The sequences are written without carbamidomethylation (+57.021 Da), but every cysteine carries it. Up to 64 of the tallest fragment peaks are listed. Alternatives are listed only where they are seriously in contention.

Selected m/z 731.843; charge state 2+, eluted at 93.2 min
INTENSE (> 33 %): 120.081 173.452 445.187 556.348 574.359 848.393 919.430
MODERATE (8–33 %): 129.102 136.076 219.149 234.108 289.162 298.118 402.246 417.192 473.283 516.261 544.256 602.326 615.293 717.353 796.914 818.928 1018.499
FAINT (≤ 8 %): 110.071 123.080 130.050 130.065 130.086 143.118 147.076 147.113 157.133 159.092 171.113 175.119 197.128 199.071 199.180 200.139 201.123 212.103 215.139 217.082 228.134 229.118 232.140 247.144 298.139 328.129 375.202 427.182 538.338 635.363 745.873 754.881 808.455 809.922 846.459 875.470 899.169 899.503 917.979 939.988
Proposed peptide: (pyro)-QWFVAMDEAIGGR
Confidence in the match: near certain, 99%
Molecular formula: C66H95N17O19S | Monoisotopic mass: 1461.6711 Da | Protein match: Isoleucine--tRNA ligase (ileS, A0AA86E1M9) | Position in protein: 420-432 | Protein's organism: Sulfurospirillum multivorans | Observed mass: 1461.671 Da | Residues the ladder does not order: Q1-W2
Labelled peaks: imm. F (120.08), VA-CO internal (143.12), imm. W (159.09), VA internal (171.11), y1 (175.12), FV-CO internal (219.15), IGG internal (228.13), y2 (232.14), FV internal (247.14), y3 (289.16), b2 (298.12), y4 (402.25), a3 (417.19), b3 (445.19), y5 (473.28), a4 (516.26), b4 (544.26), y6 (602.33), b5 (615.29), y7 (717.35), y8 (848.39), y9 (919.43), y10 (1018.50)

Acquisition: The study's record names Sulfurospirillum multivorans and Sulfurospirillum cavolei NBRC 109482. The sample: material: cells; extract: crude extract, short SDS gel cleanup. Proteins were digested with trypsin. Fragmentation was carried out by HCD, with Orbitrap Fusion as the instrument.